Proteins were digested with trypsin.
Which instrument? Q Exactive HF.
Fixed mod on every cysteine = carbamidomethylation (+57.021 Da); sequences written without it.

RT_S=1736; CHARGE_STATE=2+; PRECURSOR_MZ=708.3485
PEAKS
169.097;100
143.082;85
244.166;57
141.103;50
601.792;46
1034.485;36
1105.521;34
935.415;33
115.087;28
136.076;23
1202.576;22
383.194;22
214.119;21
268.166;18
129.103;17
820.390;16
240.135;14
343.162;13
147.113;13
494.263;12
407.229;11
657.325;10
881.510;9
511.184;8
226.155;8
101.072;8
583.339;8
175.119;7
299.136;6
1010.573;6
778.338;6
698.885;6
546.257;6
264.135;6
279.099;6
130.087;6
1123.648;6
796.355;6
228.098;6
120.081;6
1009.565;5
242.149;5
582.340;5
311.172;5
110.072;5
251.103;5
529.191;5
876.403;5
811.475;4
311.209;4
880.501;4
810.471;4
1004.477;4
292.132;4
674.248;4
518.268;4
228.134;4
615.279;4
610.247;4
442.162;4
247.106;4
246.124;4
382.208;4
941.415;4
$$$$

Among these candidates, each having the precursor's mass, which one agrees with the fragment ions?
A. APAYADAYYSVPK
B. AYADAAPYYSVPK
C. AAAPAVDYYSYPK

(C)
Matches (b and y ions) = 4 for A, 2 for B and 15 for C.

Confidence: secure, 99%
Annotated peaks:
a2: 115.087
y1-H2O: 129.103
y1-NH3: 130.087
immonium Y: 136.076
internal-AP-CO: 141.103
b2: 143.082
y1: 147.113
internal-AP: 169.097
b3: 214.119
y2-H2O: 226.155
internal-AAP: 240.135
y2: 244.166
internal-YS: 251.103
internal-PAV: 268.166
internal-DY: 279.099
b4: 311.172
b5: 382.208
internal-PAVD: 383.194
y3: 407.229
internal-DYY: 442.162
y4: 494.263
internal-DYYS: 529.191
internal-PAVDY: 546.257
y10++: 601.792
y5: 657.325
y6: 820.390
y7: 935.415
y8: 1034.485
y9: 1105.521
y10: 1202.576